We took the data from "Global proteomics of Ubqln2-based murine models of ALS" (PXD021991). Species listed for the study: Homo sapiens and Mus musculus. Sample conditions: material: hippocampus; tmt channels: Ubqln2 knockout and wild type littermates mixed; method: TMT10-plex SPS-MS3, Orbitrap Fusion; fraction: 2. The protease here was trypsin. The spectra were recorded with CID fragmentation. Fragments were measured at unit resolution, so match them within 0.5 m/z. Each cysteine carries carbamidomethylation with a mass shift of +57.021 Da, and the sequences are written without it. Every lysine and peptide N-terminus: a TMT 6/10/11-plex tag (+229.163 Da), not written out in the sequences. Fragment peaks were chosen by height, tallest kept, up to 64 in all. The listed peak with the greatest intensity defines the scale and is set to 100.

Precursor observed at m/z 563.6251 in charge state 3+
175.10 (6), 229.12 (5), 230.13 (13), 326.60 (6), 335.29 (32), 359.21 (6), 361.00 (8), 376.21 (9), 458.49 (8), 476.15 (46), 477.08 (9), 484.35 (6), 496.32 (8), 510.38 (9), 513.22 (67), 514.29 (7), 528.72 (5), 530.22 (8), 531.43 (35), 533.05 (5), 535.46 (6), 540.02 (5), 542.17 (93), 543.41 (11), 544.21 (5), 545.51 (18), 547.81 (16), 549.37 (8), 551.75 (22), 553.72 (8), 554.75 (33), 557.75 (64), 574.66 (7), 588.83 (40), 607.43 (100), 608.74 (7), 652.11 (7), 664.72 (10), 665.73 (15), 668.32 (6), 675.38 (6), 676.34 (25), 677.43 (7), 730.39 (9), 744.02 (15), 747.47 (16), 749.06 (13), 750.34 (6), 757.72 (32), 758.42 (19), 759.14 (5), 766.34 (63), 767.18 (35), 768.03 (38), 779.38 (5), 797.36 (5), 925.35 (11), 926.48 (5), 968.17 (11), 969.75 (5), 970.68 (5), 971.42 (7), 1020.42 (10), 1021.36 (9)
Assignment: MDSIAGSERPGPSR
Estimated probability: 0.99
Other possibilities: -
Elemental formula: C66[13C]4H118N21[15N]O24S | Calculated monoisotopic mass: 1687.8515 Da | Mass error: +1.2 ppm | Cleavages seen: 9 of 13 | Protein: 17S U2 SnRNP complex component HTATSF1 (Htatsf1, Q8BGC0) | Location: 386-399 | Measured neutral mass: 1687.853 Da | Order not shown by the fragments: G6-E8, P10-G11, P12-S13
Labelled peaks:
607.43 y12^2
513.22 y5
557.75 precursor-H2O^3
476.15 b2
588.83 b9^2
757.72 b13^2
335.29 y6^2
676.34 b4
747.47 b5
665.73 b11^2
749.06 b13-H2O^2
925.35 y9-NH3
664.72 y13^2
1020.42 b8
477.08 b2 M+1
376.21 y11^3
361.00 b1
496.32 y5-NH3
514.29 y5 M+1
677.43 b4 M+1
359.21 y3
175.10 y1
926.48 y9-NH3 M+1